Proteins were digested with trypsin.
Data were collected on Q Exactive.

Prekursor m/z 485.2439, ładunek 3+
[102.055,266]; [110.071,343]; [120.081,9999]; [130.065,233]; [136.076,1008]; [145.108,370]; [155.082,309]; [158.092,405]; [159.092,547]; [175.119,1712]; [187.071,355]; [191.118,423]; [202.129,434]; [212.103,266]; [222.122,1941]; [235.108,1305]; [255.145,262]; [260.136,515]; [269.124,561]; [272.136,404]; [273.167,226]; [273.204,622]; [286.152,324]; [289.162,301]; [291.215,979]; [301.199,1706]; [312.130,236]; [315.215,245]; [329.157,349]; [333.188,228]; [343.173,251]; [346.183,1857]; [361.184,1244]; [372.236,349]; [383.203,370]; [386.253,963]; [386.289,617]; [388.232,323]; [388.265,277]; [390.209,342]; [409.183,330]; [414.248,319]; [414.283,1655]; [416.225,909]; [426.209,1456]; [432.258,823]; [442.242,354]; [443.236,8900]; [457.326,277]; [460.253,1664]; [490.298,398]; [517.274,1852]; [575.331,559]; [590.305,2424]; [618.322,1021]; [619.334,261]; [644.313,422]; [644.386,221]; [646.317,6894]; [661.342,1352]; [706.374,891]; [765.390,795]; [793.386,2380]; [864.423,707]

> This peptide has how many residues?
It contains 12 residues.

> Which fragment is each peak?
  102.055 immonium E
  120.081 immonium F
  145.108 cleaved tag
  155.082 PG internal
  158.092 y1-NH3
  175.119 y1
  187.071 GE internal
  222.122 y4^2
  260.136 b1
  269.124 PGN internal
  272.136 y2-NH3
  289.162 y2
  329.157 y3-NH3
  333.188 a2
  343.173 b2-H2O
  346.183 y3
  361.184 b2
  426.209 y4-NH3
  432.258 a3
  442.242 b3-H2O
  443.236 y4
  460.253 b3
  517.274 b4
  590.305 y5
  618.322 a5
  644.313 y6-NH3
  646.317 b5
  661.342 y6
  765.390 a6
  793.386 b6
  864.423 b7

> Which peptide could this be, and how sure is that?
[iTRAQ4plex]-DTVGEFAFPGNR
Confidence: almost certain

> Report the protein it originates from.
Epididymal-specific lipocalin-8 (Lcn8, Q924P3), residues 90 to 101.

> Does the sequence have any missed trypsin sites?
No missed cleavages.

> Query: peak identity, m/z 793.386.
The ion b6 gives the peak at m/z 793.386; it corresponds to the first 6 residues (DTVGEF), charge 1+.

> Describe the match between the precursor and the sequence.
The expected m/z is 485.2446, making the error -1.4 ppm.